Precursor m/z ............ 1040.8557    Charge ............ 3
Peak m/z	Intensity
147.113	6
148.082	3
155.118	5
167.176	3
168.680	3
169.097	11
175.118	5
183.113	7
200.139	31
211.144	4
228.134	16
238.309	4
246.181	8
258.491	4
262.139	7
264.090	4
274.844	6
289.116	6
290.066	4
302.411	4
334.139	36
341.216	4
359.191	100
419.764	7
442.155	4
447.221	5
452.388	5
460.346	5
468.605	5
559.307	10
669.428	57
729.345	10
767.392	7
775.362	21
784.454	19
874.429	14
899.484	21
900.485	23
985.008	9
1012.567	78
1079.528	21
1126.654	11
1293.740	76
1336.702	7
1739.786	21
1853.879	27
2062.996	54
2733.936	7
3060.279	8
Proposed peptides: {"DAFLEQAVSYQQFADNPAIIDDPNLVVK": "90%"}
Modified residues: none; Precursor mass error: +0.0 ppm; Intensity explained: 53%; Backbone bonds with an ion: 11 of 27; Source protein: Phosphatidate phosphatase LPIN1 (Lpin1, Q91ZP3); Taxon: Mus musculus; Measured neutral mass: 3119.545 Da; Residues the ladder does not order: D1-F3, E5-A7, S9-N16, P17-I19, P23-V26
Ion assignments:
147.113	y1
246.181	y2
669.428	y6
784.454	y7
899.484	y8
1012.567	y9
1293.740	y12
334.139	b3
447.221	b4
775.362	b7
874.429	b8
169.097	int(PA)
200.139	int(NL-CO)
228.134	int(NL)
442.155	int(DDPN)
900.485	y8 13C

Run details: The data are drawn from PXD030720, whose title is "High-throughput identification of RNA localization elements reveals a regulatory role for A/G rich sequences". The sample was prepared from Mus musculus. Conditions of this sample: material: RNA pull-down eluate from differentiated neuronal cell lysate; extract: desthiobiotinylated RNA affinity purification. Digestion was done with trypsin. Instrument of acquisition: Q Exactive HF. Processing: isotope clusters collapsed and converted to charge 1; other peaks left as measured.